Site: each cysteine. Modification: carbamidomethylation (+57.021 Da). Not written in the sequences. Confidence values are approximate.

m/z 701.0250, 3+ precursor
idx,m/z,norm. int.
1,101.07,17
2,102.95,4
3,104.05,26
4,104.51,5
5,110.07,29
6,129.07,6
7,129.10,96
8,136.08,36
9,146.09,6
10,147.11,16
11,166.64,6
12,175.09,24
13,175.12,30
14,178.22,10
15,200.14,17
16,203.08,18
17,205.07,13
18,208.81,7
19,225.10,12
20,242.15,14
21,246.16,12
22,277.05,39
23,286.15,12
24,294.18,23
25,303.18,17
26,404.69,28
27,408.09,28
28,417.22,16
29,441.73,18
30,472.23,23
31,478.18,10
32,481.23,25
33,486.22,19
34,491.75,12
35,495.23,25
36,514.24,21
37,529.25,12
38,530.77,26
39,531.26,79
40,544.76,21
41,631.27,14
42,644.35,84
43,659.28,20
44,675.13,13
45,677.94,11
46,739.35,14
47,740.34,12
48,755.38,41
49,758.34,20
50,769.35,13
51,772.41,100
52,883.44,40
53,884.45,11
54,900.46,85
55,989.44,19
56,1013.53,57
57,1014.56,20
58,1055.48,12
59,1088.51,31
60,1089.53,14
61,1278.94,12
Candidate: MAKPSHSSYVLQQLNNQR
Reliability: secure, 99%
Mods: none
Formula: C89H145N29O28S
Cleavages seen: 11 of 17
Assigned peaks:
175.12: y1
303.18: y2
417.22: y3
531.26: y4
644.35: y5
772.41: y6
900.46: y7
1013.53: y8
203.08: b2
739.35: b7
989.44: b9
495.23: b9++
1088.51: b10
544.76: b10++
286.15: y2-NH3
514.24: y4-NH3
755.38: y6-NH3
883.44: y7-NH3
404.69: b8-H2O++
486.22: b9-H2O++
175.09: a2
200.14: int. AK
225.10: int. SH
242.15: int. LQ
659.28: int. PSHSSY
101.07: imm(Q)
104.05: imm(M)
110.07: imm(H)
136.08: imm(Y)

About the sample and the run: The sample: run type: standard. Tandem mass spectra were obtained by HCD. Source: synthetic peptides.